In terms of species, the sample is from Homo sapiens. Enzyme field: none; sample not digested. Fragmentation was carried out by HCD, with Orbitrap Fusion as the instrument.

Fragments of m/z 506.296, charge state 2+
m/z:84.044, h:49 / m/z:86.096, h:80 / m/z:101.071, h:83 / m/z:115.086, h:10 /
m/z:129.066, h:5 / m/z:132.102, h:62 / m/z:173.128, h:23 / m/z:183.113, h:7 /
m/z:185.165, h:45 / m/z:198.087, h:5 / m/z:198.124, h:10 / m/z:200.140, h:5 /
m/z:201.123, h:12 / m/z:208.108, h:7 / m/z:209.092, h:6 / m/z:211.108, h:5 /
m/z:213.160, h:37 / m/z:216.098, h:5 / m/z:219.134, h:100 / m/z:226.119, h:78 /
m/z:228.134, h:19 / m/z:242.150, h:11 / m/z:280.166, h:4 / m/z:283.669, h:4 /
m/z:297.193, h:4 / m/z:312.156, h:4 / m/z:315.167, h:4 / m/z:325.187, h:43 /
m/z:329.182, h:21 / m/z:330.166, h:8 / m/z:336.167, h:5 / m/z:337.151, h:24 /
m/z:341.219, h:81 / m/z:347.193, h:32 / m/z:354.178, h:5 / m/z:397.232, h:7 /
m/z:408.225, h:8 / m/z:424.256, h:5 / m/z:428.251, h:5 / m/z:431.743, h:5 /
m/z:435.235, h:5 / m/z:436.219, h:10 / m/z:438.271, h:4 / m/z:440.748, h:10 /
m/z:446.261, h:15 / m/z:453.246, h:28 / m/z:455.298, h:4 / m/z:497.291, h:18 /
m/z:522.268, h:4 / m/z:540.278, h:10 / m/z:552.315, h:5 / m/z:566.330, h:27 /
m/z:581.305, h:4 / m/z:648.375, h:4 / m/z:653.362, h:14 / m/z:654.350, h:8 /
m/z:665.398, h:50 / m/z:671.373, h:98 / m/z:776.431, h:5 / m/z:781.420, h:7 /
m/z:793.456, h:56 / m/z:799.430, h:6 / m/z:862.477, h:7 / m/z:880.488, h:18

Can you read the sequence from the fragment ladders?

The precursor is at m/z 506.296, its charge is 2+, and its neutral mass is 1010.577 Da.

y series (read from the C-terminus; start 19.018, water plus a proton):
y1 132.102: +113.084 = L/I
y2 219.134: +87.032 = S
y3 347.193: +128.059 = Q
y4 446.261: +99.068 = V
y6 671.373: +225.112 = a mass that would fit P + Q
y7 799.430: +128.057 = Q
Between the last y ion and the whole peptide (MH+): 212.15 = a mass that would fit L/I + V

In the b series, reading runs from the N-terminus and begins at a proton (1.007):
b2 213.160: +212.153 = a mass that would fit L/I + V
b3 341.219: +128.059 = Q
b4 438.271: +97.052 = P
b5 566.330: +128.059 = Q
b6 665.398: +99.068 = V
b7 793.456: +128.058 = Q
b8 880.488: +87.032 = S
From the final b ion to the whole peptide (MH+ minus water): 113.09 = L/I

That gives [gap 212.153]QPQVQSL; these steps do not settle the rest. Leu and Ile weigh the same, so both are written L.

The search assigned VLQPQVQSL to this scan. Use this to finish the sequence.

- VL: calculated 212.152, observed 212.153
Whole peptide: calculated 1010.576 Da, measured 1010.577.

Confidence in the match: firm, 99%
Assignments:
219.134 → y2
671.373 → y6
101.071 → imm(Q)
341.219 → b3
86.096 → imm(L/I)
226.119 → internal QP
132.102 → y1
793.456 → b7
665.398 → b6
84.044 → imm(Q-NH3)
185.165 → a2
325.187 → internal PQV
213.160 → b2
347.193 → y3
453.246 → internal QPQV
566.330 → b5
329.182 → y3-H2O
228.134 → internal QV
880.488 → b8
497.291 → precursor-H2O(2+)
446.261 → y4
653.362 → y6-H2O
201.123 → y2-H2O
242.150 → internal LQ
198.124 → internal QP-CO
540.278 → internal PQVQS
654.350 → y6-NH3
330.166 → y3-NH3
781.420 → y7-H2O
862.477 → b8-H2O
799.430 → y7
198.087 → internal QS-H2O
216.098 → internal QS
354.178 → internal QPQ
200.140 → internal QV-CO
428.251 → y4-H2O
776.431 → b7-NH3
438.271 → b4
648.375 → b6-NH3
315.167 → internal VQS